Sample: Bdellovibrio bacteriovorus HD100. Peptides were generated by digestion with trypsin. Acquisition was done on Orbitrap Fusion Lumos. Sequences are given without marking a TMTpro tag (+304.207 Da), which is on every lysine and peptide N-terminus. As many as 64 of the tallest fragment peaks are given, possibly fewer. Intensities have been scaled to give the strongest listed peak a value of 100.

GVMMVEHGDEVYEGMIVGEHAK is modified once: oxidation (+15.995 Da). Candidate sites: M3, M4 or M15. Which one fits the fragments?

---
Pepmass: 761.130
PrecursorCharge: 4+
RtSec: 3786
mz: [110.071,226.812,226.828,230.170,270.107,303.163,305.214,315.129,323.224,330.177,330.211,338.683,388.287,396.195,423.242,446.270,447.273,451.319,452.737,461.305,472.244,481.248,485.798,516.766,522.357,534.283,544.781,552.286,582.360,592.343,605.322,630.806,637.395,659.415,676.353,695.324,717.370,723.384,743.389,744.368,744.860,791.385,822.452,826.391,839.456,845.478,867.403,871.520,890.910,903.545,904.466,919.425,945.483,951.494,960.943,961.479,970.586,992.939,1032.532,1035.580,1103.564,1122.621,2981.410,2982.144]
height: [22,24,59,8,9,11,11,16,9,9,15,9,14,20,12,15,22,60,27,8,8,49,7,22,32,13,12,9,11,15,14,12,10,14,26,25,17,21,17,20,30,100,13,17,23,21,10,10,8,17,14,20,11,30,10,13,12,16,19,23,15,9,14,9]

The site turns out to be M15: GVMMVEHGDEVYEGM[Oxidation]IVGEHAK. For b10^2+ at 695.324, b11^2+ at 744.860 and b6 at 951.494, M15 gives a match and placement on M4 gives none. ion(s): b10^2+ at 695.324, b11^2+ at 744.860 and b6 at 951.494 | fits: M15 | does not fit: M3.

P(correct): 99%
Matched peaks: H immonium (110.071) | whole tag (305.214) | y3^2+ (330.211) | y5^2+ (423.242) | y1 (451.319) | b2 (461.305) | y2 (522.357) | b7^2+ (544.781) | b3 (592.343) | b9^2+ (630.806) | y3 (659.415) | b10^2+ (695.324) | b4 (723.384) | b11^2+ (744.860) | b5 (822.452) | b12^2+ (826.391) | y5 (845.478) | b13^2+ (890.910) | b14^2+ (919.425) | b6 (951.494) | b15^2+ (992.939)